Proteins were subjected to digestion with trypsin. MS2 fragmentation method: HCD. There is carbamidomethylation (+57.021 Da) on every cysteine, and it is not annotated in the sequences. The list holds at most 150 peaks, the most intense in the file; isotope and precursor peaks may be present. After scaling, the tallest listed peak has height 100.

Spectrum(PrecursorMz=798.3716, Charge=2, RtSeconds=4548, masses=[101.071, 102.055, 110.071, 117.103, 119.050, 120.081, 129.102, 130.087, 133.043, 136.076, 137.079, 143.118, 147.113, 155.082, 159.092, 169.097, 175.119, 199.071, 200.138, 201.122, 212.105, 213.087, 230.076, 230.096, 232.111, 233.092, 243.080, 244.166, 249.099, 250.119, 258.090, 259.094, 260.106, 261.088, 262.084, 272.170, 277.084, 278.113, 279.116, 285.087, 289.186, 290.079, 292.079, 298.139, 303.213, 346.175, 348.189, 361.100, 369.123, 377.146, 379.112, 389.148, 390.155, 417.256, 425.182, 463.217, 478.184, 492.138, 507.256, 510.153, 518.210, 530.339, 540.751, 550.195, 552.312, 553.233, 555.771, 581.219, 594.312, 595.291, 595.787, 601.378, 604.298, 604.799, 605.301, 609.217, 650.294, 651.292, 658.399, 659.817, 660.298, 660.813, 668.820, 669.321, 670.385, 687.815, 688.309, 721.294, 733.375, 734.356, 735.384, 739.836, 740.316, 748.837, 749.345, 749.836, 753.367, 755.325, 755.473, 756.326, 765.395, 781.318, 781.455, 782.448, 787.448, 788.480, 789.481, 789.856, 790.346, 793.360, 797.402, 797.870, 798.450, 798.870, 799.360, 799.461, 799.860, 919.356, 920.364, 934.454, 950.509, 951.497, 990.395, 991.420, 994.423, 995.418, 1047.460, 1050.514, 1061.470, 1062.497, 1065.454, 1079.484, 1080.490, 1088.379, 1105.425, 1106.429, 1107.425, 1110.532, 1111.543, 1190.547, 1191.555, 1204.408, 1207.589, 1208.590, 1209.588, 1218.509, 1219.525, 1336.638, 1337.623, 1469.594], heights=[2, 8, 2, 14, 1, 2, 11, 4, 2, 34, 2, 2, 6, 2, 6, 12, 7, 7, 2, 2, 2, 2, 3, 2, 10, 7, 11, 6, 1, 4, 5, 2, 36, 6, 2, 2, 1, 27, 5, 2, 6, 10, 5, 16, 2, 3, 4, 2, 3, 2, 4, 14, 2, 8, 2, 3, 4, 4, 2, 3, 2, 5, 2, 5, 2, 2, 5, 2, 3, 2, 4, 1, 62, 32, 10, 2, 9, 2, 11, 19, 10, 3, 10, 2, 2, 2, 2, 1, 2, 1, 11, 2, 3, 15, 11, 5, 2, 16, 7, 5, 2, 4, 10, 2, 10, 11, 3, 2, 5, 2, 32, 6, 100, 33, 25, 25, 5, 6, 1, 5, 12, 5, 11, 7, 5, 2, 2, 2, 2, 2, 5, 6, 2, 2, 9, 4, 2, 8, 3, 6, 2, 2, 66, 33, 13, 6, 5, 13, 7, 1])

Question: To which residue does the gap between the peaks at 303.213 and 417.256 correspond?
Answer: The residue matching the gap of 114.043 is asparagine (N), residue mass 114.043.

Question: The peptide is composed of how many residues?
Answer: Peptide length = 12 residues.

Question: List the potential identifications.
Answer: VCEPCYEQLNRK
ID confidence: confident
Lower-ranked matches: n/a

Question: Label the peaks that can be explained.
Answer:
imm Q 101.071
imm E 102.055
y(1)-H2O 129.102
y(1)-NH3 130.087
imm C(cam) 133.043
imm Y 136.076
imm Y isotope 137.079
y(1) 147.113
internal PC-CO 230.096
a(2) 232.111
internal PC 258.090
internal PC isotope 259.094
b(2) 260.106
internal CE-CO 262.084
internal CE 290.079
y(2) 303.213
b(3) 389.148
b(3) isotope 390.155
y(3) 417.256
y(4) 530.339
internal EPCY 550.195
y(8)^2+ 555.771
y(9)-H2O^2+ 595.291
y(9)-NH3^2+ 595.787
y(9)^2+ 604.298
y(9)^2+ isotope 604.799
y(9)^2+ 2nd isotope 605.301
y(5) 658.399
y(10)-H2O^2+ 659.817
y(10)-NH3^2+ 660.298
y(10)^2+ 668.820
y(10)^2+ isotope 669.321
y(11)-H2O^2+ 739.836
y(11)-NH3^2+ 740.316
y(11)^2+ 748.837
y(11)^2+ isotope 749.345
y(6) 787.448
precursor-NH3^2+ 789.856
y(7) 950.509
y(8) 1110.532
y(8) isotope 1111.543
y(9)-NH3 1190.547
y(9)-NH3 isotope 1191.555
y(9) 1207.589
y(9) isotope 1208.590
y(9) 2nd isotope 1209.588
y(10) 1336.638

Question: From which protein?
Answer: Hepatocyte growth factor-regulated tyrosine kinase substrate (HGS, O14964), residues 211 to 222.